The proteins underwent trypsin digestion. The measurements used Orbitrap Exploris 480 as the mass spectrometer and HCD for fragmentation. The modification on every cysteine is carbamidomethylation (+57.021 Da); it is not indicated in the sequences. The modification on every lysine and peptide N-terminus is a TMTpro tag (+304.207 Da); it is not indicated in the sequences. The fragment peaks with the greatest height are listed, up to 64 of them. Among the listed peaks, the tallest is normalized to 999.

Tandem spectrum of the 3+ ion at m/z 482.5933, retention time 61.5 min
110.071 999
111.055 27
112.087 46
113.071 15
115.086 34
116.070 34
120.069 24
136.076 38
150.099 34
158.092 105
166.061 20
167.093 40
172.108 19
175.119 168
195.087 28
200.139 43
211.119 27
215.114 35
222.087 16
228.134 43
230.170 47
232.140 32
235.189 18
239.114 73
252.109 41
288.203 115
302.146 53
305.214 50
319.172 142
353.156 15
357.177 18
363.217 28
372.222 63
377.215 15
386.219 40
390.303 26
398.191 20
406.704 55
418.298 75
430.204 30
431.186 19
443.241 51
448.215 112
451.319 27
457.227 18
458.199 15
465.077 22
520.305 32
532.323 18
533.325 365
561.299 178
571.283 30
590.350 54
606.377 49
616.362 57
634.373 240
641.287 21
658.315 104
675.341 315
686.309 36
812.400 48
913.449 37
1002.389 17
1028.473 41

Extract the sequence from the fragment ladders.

In neutral form, the 3+ precursor at m/z 482.5933 has a mass of 1444.758 Da.

y series | from C-terminus | start H2O + H+ (19.018):
y1 175.119: +156.101 = R
y2 232.140: +57.021 = G
y3 319.172: +87.032 = S
y4 448.215: +129.043 = E
y5 561.299: +113.084 = L/I
y6 675.341: +114.042 = N
y7 812.400: +137.059 = H
y8 913.449: +101.049 = T
y9 1028.473: +115.024 = D
Delta mass, final y ion to intact peptide (MH+): 417.29 = L/I with the terminal +304.21

From a start of one proton (1.007), the b ions read from the N-terminal end:
b1 418.298: +417.291 = L/I with the terminal +304.21
b2 533.325: +115.027 = D
b3 634.373: +101.048 = T

The peptide in the match is LDTHNLESGR, at 1444.759 Da by calculation. Note that the steps do not separate L from I.

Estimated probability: 99%
Assigned peaks: 110.071 = H immonium, 112.087 = R-NH3 immonium, 158.092 = y1-NH3, 175.119 = y1, 200.139 = int. NL-CO, 211.119 = int. TH-CO, 215.114 = y2-NH3, 228.134 = int. NL, 232.140 = y2, 239.114 = int. TH, 252.109 = int. HN, 302.146 = y3-NH3, 305.214 = whole tag, 319.172 = y3, 353.156 = int. THN, 357.177 = int. NLE, 377.215 = b4-H2O^2, 386.219 = b4^2, 390.303 = a1, 398.191 = y7-NH3^2, 406.704 = y7^2, 418.298 = b1, 430.204 = y4-H2O, 431.186 = y4-NH3, 443.241 = b5^2, 448.215 = y4, 457.227 = y8^2, 533.325 = b2, 561.299 = y5, 606.377 = a3, 616.362 = b3-H2O, 634.373 = b3, 658.315 = y6-NH3, 675.341 = y6, 812.400 = y7, 913.449 = y8, 1028.473 = y9